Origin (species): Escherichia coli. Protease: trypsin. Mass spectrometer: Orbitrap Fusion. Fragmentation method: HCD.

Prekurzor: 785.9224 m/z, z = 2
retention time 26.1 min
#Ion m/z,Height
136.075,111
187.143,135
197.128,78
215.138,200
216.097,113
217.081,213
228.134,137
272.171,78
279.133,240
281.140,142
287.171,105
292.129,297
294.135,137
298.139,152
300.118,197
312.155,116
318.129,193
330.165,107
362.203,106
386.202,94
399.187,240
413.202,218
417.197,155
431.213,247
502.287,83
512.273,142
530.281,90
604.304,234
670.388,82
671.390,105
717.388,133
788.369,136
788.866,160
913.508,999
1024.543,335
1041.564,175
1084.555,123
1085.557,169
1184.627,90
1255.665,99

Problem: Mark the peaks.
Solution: y9 = 913.508 | y10-NH3 = 1024.543 | b4 = 431.213 | y6 = 604.304 | b4-H2O = 413.202 | internal TD = 217.081 | b2 = 215.138 | internal TDT-H2O = 300.118 | internal TDT = 318.129 | y10 = 1041.564 | internal TDTV = 417.197 | b5-H2O = 512.273 | internal VQ = 228.134 | a2 = 187.143 | y7 = 717.388 | b3-H2O = 312.155 | internal GGT = 216.097 | b3 = 330.165 | y4 = 362.203 | y3-H2O = 287.171 | b5 = 530.281 | a5 = 502.287 | b2-H2O = 197.128

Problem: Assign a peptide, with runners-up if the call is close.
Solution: ITDTVQPVINQGGTK (confidence 99%)

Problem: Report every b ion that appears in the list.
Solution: b2, b3, b4 and b5.

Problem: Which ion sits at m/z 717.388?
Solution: m/z 717.388 represents y7, namely the last 7 residues (INQGGTK), charge 1+.